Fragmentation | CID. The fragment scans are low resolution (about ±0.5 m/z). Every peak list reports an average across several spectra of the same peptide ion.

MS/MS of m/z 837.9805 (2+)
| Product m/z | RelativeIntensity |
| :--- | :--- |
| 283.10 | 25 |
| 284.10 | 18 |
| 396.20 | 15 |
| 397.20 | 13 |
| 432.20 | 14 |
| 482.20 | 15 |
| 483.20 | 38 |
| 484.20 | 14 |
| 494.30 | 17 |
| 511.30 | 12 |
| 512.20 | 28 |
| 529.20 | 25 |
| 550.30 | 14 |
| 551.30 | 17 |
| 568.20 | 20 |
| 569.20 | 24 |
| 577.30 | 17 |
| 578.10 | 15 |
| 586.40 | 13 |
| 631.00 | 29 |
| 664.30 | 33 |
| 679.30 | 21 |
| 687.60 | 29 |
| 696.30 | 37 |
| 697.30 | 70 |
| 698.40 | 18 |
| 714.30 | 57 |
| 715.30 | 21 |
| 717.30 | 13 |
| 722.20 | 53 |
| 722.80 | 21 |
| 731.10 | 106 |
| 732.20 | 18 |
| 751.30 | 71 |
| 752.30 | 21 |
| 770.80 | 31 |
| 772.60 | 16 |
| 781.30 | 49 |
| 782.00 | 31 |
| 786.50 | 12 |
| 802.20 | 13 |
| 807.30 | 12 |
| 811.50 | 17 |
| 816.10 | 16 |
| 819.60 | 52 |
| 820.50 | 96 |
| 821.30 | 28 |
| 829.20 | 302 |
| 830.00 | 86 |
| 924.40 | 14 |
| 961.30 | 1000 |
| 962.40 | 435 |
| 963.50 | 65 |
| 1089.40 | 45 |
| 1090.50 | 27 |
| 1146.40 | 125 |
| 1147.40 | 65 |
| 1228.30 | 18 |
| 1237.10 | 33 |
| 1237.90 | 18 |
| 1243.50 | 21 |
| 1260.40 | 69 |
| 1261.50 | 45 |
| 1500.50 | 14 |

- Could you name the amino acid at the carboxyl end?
  R, that is, arginine.

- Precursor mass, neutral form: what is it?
  Multiplying (m/z − 1.00728) by 2 gives a neutral mass of 1673.946 Da.

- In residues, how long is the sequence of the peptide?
  16 residues in total.

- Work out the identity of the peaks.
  {"y(6)": 664.30, "y(7) +S": 751.30, "y(9) +PI": 961.30, "y(10) +K": 1089.40, "y(11) +G": 1146.40, "y(12) +N": 1260.40, "y(14) 2+ +SL": 731.10, "y(15) 2+ +T": 781.30, "b(5)": 529.20, "b(7) +GK": 714.30, "y(12)-NH3": 1243.50, "b(5)-NH3": 512.20, "b(6)-H2O": 568.20, "b(6)-NH3": 569.20, "b(7)-H2O": 696.30, "b(7)-NH3": 697.30, "precursor-H2O 2+": 829.20, "b(7)-NH3 iso1": 698.40, "b(7) iso1": 715.30, "y(7) iso1": 752.30, "y(9) iso1": 962.40, "y(10) iso1": 1090.50, "y(11) iso1": 1147.40, "y(12) iso1": 1261.50}

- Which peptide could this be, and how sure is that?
  ITSLNGKPISSFAALR
How sure: 99%